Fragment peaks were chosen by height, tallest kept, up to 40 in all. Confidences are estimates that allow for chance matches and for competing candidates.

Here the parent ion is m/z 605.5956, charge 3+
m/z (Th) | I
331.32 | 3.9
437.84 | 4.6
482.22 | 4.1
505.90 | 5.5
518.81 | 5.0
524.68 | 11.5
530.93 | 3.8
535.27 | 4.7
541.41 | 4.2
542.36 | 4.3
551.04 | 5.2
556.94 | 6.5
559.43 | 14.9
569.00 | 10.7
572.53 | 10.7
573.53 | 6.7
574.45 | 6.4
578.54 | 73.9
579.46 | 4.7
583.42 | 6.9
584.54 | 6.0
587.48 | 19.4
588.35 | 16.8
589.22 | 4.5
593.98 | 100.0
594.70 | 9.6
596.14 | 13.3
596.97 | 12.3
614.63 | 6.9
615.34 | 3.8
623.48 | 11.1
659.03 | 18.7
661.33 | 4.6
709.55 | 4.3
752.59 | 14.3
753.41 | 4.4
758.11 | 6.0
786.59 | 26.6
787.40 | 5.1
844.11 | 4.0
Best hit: QDGPTAQGHFDTHEM[+15.9949]K
Confidence: 99%
Close rivals: -
Molecular formula: C75H111N23O28S
Calculated monoisotopic mass: 1813.7690 Da
Error: -2.2 ppm
Intensity explained: 26%
Bond coverage: 8 of 15
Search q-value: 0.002
Assigned peaks:
482.22: b5-NH3
524.68: y14 3+
530.93: y8 2+
559.43: y9 2+
569.00: b11-H2O 2+
623.48: y10 2+
659.03: y11 2+
661.33: y5
709.55: y12 2+
752.59: b14-H2O 2+
786.59: y14 2+
844.11: y15 2+

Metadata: Cleavage enzyme: trypsin. The fragmentation method was CID, and the measurements were made on LTQ Orbitrap Velos. Expect fragment mass errors of up to 0.5 m/z.